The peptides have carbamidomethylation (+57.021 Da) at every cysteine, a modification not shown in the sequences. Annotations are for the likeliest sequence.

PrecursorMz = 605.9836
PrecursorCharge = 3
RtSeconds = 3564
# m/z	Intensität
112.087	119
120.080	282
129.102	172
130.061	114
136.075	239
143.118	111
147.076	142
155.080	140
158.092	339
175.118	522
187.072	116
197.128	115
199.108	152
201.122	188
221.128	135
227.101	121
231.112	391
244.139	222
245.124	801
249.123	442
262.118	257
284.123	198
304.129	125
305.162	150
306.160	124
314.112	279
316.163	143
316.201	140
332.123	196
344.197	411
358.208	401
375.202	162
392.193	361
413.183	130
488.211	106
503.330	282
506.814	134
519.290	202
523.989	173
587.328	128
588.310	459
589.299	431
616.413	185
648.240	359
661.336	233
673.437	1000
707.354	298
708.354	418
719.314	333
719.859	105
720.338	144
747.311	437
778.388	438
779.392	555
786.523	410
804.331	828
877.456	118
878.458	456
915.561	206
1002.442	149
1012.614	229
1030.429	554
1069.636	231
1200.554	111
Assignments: 112.087 = Imm-R-NH3; 158.092 = y1-NH3+; 175.118 = y1+; 244.139 = b2+; 284.123 = int(GPE); 488.211 = b4+; 503.330 = y4+; 506.814 = y9++; 616.413 = y5+; 648.240 = b5+; 673.437 = y6+; 719.314 = a6+; 747.311 = b6+; 778.388 = y14-NH3++; 786.523 = y7+; 804.331 = b7+; 915.561 = y8+; 1012.614 = y9+; 1030.429 = b9+; 1069.636 = y10+
Proposed peptide: SRDECVGPELGLSLKR
Est. probability: 0.99
Formula: C75H130N24O26S; Precursor error: -1.1 ppm; Intensity explained: 40%; Precursor neutral mass: 1814.929 Da

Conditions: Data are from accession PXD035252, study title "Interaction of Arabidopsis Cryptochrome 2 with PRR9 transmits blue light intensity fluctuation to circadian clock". Source organism: Arabidopsis thaliana. The sample: genotype: PRR9:PRR9-GFP transgenic; material: seedlings; treatment: blue light 40 µmol m-2 s-1; time: 5 h blue light from ZT0 (ZT5); medium: MS medium with 3% sucrose; extract: GFP-Trap immunoprecipitation of PRR9-GFP, on-bead trypsin digest. Digestion was done with trypsin. Acquisition details: instrument Orbitrap Fusion Lumos, fragmentation HCD.